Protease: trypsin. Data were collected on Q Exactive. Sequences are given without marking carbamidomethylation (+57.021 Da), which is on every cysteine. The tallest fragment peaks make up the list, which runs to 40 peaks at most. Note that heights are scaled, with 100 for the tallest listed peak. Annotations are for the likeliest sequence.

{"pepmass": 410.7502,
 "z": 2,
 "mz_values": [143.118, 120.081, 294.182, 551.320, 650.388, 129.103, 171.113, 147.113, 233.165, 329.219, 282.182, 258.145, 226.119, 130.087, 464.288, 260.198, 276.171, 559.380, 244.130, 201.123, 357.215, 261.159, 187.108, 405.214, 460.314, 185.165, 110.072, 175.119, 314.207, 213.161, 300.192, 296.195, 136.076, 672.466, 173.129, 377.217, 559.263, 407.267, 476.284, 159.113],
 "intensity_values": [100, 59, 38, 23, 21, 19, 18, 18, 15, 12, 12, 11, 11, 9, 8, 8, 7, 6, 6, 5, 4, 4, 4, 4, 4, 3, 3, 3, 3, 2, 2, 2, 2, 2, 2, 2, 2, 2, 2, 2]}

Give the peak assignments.
147.113 y1 +K; 294.182 y2 +F; 407.267 y3 +I; 464.288 y4 +G; 551.320 y5 +S; 650.388 y6 +V; 171.113 b2 +GI; 357.215 b4 +VS; 129.103 y1-H2O; 130.087 y1-NH3; 276.171 y2-H2O; 143.118 a2; 329.219 a4; 159.113 int VS-CO; 185.165 int IV-CO; 187.108 int VS; 213.161 int IV; 226.119 int VSG-H2O; 233.165 int IF-CO; 244.130 int VSG; 258.145 int SGI; 261.159 int IF; 282.182 int IVS-H2O; 300.192 int IVS; 405.214 int SGIF; 120.081 Imm-F

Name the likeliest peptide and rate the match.
GIVSGIFK
Probability: 0.99

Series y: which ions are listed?
y1, y2, y3, y4, y5 and y6.

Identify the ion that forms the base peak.
You are looking at a2 at m/z 143.118, which corresponds to the first 2 residues (GI), charge 1+, minus CO.

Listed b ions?
b2 and b4.

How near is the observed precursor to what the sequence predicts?
Error in ppm: +0.5 (calculated m/z 410.7500).